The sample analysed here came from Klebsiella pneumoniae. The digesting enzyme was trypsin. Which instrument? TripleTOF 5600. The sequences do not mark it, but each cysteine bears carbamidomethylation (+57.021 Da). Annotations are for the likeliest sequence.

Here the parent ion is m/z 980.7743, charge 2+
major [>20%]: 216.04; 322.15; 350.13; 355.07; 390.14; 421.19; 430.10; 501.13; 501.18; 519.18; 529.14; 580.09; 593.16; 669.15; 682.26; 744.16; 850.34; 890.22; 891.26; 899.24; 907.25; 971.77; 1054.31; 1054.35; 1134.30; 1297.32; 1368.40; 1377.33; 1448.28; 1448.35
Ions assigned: b3 = 350.13, y2 = 390.14, int. GEY[Phospho] = 430.10, int. GEY[Phospho]A = 501.13, y3-H2O = 501.18, y3 = 519.18, b4 = 593.16, y4 = 682.26, y11 2+ = 899.24, b6 = 907.25, p-H2O 2+ = 971.77, y6 = 1054.31, y8 = 1368.40
Ranked matches: {"YGEY[Phospho]AY[Phospho]Y[Phospho]EYEY[Phospho]K": "65%", "YGEY[Phospho]AY[Phospho]YEY[Phospho]EY[Phospho]K": "15%", "YGEYAY[Phospho]Y[Phospho]EY[Phospho]EY[Phospho]K": "10%", "Y[Phospho]GEYAY[Phospho]Y[Phospho]EYEY[Phospho]K": "5%"}
The site of the modification is ambiguous.